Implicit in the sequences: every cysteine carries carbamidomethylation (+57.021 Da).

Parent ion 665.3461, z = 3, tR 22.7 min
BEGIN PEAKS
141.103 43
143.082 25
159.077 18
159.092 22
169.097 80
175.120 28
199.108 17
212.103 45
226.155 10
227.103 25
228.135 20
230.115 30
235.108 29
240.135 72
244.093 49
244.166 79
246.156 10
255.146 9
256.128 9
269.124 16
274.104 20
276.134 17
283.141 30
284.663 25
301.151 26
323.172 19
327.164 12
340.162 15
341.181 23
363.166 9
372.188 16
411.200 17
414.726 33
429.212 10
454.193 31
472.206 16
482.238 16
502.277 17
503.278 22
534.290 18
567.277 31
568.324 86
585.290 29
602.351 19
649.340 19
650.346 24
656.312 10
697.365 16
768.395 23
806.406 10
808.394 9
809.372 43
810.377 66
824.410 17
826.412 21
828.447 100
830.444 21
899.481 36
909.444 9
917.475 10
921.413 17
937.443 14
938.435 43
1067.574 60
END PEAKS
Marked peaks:
143.082 b2+
212.103 b3-H2O+
226.155 y2-H2O+
230.115 b3+
240.135 PAA internal
244.166 y2+
256.128 ASP internal
274.104 ESG internal
283.141 b4-H2O+
301.151 b4+
327.164 ASPA internal
341.181 PAAT internal
372.188 b5+
411.200 b6-H2O+
414.726 y8++
429.212 b6+
472.206 PESGT internal
482.238 b7-H2O+
534.290 y11++
585.290 PESGTI internal
602.351 y6+
808.394 b11-H2O+
826.412 b11+
828.447 y8+
899.481 y9+
909.444 b12-H2O+
917.475 y21-H2O++
1067.574 y11+
Top candidate: AASAAGASPAATPAAPESGTIPK
How sure: 0.99
Modifications: none; Molecular formula: C85H140N24O31; Intensity explained: 46%; Backbone bonds with an ion: 11 of 22; Protein match: Alkyldihydroxyacetonephosphate synthase, peroxisomal (Agps, Q8C0I1); Position in protein: 50-72; Stretches of unproven order: A7-A11, P13-A14, P16-E17, S18-I21, P22-K23

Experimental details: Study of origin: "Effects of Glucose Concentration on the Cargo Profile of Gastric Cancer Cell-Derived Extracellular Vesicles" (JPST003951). Taxonomy: Mus musculus. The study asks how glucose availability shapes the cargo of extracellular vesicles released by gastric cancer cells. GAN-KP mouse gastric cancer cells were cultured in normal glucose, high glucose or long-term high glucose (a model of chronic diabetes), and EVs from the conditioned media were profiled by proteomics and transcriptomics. Experimental condition: strain: GAN-KP gastric cancer cells; material: extracellular vesicles from conditioned medium. Digestion enzyme: trypsin. Mass spectrometer: Q Exactive.